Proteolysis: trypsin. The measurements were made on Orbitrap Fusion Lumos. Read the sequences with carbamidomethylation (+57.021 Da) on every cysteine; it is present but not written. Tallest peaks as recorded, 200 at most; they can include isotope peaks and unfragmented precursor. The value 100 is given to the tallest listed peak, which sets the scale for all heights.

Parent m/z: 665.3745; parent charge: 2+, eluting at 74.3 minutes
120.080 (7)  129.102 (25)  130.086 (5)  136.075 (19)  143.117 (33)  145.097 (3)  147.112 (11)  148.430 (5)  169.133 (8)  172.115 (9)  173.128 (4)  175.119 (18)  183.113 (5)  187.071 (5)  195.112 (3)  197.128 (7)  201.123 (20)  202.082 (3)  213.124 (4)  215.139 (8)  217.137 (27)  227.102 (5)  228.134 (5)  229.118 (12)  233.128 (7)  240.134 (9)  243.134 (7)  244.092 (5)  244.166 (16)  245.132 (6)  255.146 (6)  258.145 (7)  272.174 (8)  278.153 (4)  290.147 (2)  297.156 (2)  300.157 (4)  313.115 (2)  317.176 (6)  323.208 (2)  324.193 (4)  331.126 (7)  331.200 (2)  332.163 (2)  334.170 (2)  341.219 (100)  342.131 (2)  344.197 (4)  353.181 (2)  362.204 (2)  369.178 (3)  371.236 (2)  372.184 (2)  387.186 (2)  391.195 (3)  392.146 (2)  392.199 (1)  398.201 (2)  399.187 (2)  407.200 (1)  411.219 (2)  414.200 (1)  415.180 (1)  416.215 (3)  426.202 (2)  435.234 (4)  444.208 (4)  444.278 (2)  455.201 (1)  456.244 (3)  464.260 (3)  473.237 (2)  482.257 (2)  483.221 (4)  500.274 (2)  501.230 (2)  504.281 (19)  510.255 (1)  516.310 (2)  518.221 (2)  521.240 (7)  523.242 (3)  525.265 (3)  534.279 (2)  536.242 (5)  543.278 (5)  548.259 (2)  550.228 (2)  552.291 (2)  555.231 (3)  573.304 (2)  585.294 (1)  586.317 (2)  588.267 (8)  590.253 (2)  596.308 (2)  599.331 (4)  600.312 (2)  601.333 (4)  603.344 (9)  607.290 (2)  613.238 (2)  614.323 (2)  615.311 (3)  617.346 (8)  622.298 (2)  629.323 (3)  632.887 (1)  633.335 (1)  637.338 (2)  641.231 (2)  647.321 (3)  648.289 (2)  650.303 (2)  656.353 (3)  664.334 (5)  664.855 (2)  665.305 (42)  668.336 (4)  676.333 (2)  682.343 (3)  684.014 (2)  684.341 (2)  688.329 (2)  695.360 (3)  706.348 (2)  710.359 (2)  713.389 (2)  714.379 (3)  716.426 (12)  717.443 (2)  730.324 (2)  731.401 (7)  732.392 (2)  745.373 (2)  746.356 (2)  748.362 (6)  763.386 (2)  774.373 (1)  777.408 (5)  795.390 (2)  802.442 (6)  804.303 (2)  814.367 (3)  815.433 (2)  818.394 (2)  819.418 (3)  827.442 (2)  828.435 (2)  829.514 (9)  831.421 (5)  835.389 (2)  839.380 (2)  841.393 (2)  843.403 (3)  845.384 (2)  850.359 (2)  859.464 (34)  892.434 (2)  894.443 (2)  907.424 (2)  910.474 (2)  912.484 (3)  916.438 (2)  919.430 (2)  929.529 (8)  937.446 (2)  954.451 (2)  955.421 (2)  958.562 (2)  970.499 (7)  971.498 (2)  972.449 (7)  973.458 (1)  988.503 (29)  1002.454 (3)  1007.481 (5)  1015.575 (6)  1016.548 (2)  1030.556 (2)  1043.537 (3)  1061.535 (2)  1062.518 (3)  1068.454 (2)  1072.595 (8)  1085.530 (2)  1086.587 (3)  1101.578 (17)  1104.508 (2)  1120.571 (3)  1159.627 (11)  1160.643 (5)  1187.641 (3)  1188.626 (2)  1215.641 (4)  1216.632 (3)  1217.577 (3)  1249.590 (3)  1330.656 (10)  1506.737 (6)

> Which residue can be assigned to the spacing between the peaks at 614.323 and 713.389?
The peaks are 99.066 apart, matching valine (V) with residue mass 99.068.

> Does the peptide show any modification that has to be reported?
No, none.

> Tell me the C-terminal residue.
That is lysine (K).

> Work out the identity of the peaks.
| m/z | ion |
|---|---|
| 341.22 | y3 |
| 143.12 | a2 |
| 129.10 | y1-H2O |
| 504.28 | y4 |
| 136.08 | imm(Y) |
| 244.17 | y2 |
| 716.43 | y6 |
| 1159.63 | y11 |
| 147.11 | y1 |
| 829.51 | y7 |
| 240.13 | b3-H2O |
| 1072.60 | y10 |
| 331.13 | int SGGE |
| 258.15 | b3 |
| 1015.58 | y9 |
| 130.09 | y1-NH3 |
| 244.09 | int GGE |
| 483.22 | b6-H2O |
| 300.16 | int GEI |
| 324.19 | y3-NH3 |
| 202.08 | int SGG |
| 1086.59 | b11 |
| 695.36 | b8-H2O |
| 596.31 | b7-H2O |
| 501.23 | b6 |
| 958.56 | y8 |
| 586.32 | a7 |
| 713.39 | b8 |
| 297.16 | b4-H2O |
| 614.32 | b7 |
| 323.21 | y3-H2O |
| 372.18 | b5 |
| 473.24 | a6 |

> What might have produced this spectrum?
GLSGGEIVIYPPK (almost certain)

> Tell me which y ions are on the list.
y1, y2, y3, y4, y6, y7, y8, y9, y10 and y11.

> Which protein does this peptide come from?
Glutamine amidotransferase type-2 domain-containing protein (g.40420, A0A1B6H283, Cuerna arida), residues 1146 to 1158 (not unique: other genes encoding it, 1).

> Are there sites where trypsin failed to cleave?
No missed cleavages.